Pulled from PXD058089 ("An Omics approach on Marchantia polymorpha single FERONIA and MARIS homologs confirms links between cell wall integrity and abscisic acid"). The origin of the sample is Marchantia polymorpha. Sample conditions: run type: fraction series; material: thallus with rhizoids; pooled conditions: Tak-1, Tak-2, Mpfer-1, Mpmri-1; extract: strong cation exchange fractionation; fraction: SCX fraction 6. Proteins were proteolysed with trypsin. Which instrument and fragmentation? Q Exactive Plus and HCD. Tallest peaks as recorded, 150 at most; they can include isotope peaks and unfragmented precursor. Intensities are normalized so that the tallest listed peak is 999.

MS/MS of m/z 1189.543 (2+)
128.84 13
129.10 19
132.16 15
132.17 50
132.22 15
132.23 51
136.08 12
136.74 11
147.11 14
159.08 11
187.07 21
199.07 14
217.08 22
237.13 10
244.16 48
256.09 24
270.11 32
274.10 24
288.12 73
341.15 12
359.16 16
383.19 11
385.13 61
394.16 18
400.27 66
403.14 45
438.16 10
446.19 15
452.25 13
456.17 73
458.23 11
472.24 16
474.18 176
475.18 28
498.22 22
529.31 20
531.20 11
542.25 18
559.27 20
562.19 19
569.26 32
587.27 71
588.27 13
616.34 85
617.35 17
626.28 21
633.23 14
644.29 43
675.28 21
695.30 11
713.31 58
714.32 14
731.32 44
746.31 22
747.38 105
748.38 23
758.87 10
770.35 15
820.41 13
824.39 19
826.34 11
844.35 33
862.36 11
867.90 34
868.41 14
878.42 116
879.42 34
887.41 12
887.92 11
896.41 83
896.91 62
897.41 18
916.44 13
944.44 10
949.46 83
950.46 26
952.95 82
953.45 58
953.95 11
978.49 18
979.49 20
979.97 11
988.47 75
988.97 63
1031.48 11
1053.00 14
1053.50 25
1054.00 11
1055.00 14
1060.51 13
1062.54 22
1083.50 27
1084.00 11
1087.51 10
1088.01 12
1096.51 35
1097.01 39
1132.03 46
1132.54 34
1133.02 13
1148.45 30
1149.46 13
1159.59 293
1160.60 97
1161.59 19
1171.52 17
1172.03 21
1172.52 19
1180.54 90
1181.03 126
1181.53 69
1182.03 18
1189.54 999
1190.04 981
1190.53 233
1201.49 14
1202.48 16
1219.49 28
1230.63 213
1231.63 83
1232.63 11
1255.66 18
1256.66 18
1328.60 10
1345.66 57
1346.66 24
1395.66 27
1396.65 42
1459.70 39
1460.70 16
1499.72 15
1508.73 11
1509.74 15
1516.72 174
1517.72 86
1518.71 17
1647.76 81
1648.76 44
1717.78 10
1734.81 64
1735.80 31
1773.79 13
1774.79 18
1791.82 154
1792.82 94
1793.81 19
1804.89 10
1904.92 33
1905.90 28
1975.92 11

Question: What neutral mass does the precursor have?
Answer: Taking the proton mass 1.00728 off the m/z and then multiplying by 2 gives 2377.071 Da.

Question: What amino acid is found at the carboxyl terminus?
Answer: It is lysine (K).

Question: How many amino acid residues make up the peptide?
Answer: Its length is 23 residues.

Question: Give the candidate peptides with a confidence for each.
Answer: DASEALGSMGNDAPLAMMSERPK
Confidence: secure

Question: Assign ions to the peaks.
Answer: y1+ = 147.11 | y2+ = 244.16 | y3+ = 400.27 | y4+ = 529.31 | y5+ = 616.34 | y6+ = 747.38 | y7+ = 878.42 | y8+ = 949.46 | y9+ = 1062.54 | y10+ = 1159.59 | y11+ = 1230.63 | y12+ = 1345.66 | y13+ = 1459.70 | y14+ = 1516.72 | y14++ = 758.87 | y15+ = 1647.76 | y15++ = 824.39 | y16+ = 1734.81 | y16++ = 867.90 | y17+ = 1791.82 | y17++ = 896.41 | y18+ = 1904.92 | y18++ = 952.95 | y19+ = 1975.92 | y19++ = 988.47 | y20++ = 1053.00 | y21++ = 1096.51 | y22++ = 1132.03 | b2+ = 187.07 | b3+ = 274.10 | b4+ = 403.14 | b5+ = 474.18 | b6+ = 587.27 | b7+ = 644.29 | b8+ = 731.32 | b9+ = 862.36 | b12+ = 1148.45 | b13+ = 1219.49 | y1-H2O+ = 129.10 | y16-NH3+ = 1717.78 | y17-H2O+ = 1773.79 | y17-NH3+ = 1774.79 | y17-H2O++ = 887.41 | y18-NH3++ = 944.44 | y19-NH3++ = 979.97 | y21-H2O++ = 1087.51 | b3-H2O+ = 256.09 | b4-H2O+ = 385.13 | b5-H2O+ = 456.17 | b6-H2O+ = 569.26 | b7-H2O+ = 626.28 | b8-H2O+ = 713.31 | b9-H2O+ = 844.35 | b13-H2O+ = 1201.49 | a2+ = 159.08 | a6+ = 559.27 | precursor-H2O++ = 1180.54 | precursor++ = 1189.54 | int SE-H2O = 199.07 | int SE = 217.08 | int ASE-H2O = 270.11 | int ASE = 288.12 | int ASEA = 359.16 | b5+ isotope = 475.18 | b6+ isotope = 588.27 | y5+ isotope = 617.35 | b8-H2O+ isotope = 714.32 | y6+ isotope = 748.38 | y16++ isotope = 868.41 | y7+ isotope = 879.42 | y17++ isotope = 896.91 | y17++ 2nd isotope = 897.41 | y8+ isotope = 950.46 | y18++ isotope = 953.45 | y18++ 2nd isotope = 953.95 | y19++ isotope = 988.97 | y20++ isotope = 1053.50 | y20++ 2nd isotope = 1054.00 | y21-H2O++ isotope = 1088.01 | y21++ isotope = 1097.01 | y22++ isotope = 1132.54 | b12+ isotope = 1149.46 | y10+ isotope = 1160.60 | y10+ 2nd isotope = 1161.59 | precursor++ isotope = 1190.04 | y11+ isotope = 1231.63 | y11+ 2nd isotope = 1232.63 | y12+ isotope = 1346.66 | y13+ isotope = 1460.70 | y14+ isotope = 1517.72 | y15+ isotope = 1648.76 | y16+ isotope = 1735.80 | y17+ isotope = 1792.82 | y17+ 2nd isotope = 1793.81

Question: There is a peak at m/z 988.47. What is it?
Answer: m/z 988.47 is assigned as y19++, that is, the last 19 residues (ALGSMGNDAPLAMMSERPK), charge 2+.